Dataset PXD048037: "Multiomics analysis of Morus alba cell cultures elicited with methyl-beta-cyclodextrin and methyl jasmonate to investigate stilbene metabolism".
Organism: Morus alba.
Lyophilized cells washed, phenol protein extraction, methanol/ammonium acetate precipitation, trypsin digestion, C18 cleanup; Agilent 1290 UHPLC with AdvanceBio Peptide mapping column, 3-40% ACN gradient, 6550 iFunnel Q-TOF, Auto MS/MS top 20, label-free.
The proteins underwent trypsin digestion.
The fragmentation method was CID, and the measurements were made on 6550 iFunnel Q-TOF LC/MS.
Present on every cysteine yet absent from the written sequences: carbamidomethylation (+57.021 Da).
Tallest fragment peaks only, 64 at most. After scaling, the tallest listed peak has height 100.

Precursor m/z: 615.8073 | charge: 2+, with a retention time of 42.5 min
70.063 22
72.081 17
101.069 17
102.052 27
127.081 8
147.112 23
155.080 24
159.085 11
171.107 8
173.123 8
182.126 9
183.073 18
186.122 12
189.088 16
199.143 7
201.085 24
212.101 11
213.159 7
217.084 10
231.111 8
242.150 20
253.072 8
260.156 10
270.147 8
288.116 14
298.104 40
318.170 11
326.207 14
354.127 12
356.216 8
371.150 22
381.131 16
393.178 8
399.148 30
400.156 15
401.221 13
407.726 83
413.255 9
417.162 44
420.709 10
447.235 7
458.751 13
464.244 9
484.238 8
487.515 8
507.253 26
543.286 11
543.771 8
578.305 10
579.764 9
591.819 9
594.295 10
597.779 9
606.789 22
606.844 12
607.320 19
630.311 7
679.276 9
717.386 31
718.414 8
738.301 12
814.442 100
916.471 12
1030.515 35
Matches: {"EADTPPLSSWK": "almost certain, 98%"}
Formula: C55H83N13O19; Precursor error: +5.9 ppm; Intensity explained: 47%; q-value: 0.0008; Order not fixed by the main ion series: E1-A2, D3-T4, P6-L7, S8-W10
Annotated peaks: Imm-P = 70.063 | y1 = 147.112 | b2-H2O = 183.073 | b2 = 201.085 | a3 = 288.116 | b3-H2O = 298.104 | b4-H2O = 399.148 | y7++ = 407.726 | b4 = 417.162 | y4 = 507.253 | precursor-H2O++ = 606.789 | y6 = 717.386 | y7 = 814.442 | y9 = 1030.515